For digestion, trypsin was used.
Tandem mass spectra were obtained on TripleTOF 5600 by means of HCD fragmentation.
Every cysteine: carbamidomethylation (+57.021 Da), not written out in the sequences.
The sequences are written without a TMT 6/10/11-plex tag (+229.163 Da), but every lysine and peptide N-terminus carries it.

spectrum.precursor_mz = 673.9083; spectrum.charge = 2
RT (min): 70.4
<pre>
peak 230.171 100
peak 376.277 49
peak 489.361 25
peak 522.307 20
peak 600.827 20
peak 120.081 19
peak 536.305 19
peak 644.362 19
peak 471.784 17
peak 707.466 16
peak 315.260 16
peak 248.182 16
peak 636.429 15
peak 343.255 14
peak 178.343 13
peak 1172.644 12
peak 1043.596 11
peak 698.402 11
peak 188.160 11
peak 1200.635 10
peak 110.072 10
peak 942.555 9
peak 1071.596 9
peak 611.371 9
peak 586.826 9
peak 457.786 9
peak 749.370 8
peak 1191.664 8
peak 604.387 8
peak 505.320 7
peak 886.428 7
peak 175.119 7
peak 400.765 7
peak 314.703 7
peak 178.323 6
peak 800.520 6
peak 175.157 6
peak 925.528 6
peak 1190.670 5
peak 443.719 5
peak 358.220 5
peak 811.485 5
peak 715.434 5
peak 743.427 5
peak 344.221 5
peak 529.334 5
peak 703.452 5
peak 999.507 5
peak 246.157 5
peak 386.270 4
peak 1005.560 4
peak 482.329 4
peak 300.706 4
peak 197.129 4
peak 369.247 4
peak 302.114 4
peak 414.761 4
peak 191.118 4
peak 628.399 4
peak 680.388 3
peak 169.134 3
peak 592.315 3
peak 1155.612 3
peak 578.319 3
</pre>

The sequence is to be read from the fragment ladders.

Precursor record: m/z 673.9083 | charge 2+ | neutral mass 1345.802 Da.

From a start of water plus a proton (19.018), the y ions read from the C-terminal end:
y1 376.277: +357.259 = K(+229.16)
y2 505.320: +129.043 = E
y3 604.387: +99.067 = V
y4 703.452: +99.065 = V
From the last y ion to the intact peptide (MH+): 643.36 = an unread stretch

b ladder as read from the N-terminus, with a proton (1.007) as the base:
b1 343.255: +342.248 = L/I with the terminal +229.16
b2 529.334: +186.079 = W
b3 644.362: +115.028 = D
b4 743.427: +99.065 = V
Beyond the last b ion, up to the whole peptide (MH+, less water): 585.37 = an unread stretch

Record: peptide IWDVVEK, matched; mass 1345.801 Da, calculated. The ladders do not distinguish L from I.

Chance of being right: 99%
Fragment ions:
m/z 230.17: whole tag
m/z 376.28: y1
m/z 644.36: b3
m/z 315.26: a1
m/z 343.26: b1
m/z 604.39: y3
m/z 505.32: y2
m/z 743.43: b4
m/z 529.33: b2
m/z 703.45: y4
Another precursor seems to contribute: RIESLNEEIAFLK (3+), giving y2 489.36, b3 628.40, y3 636.43, y4 707.47, b4 715.43, b6 942.56, b7 1071.60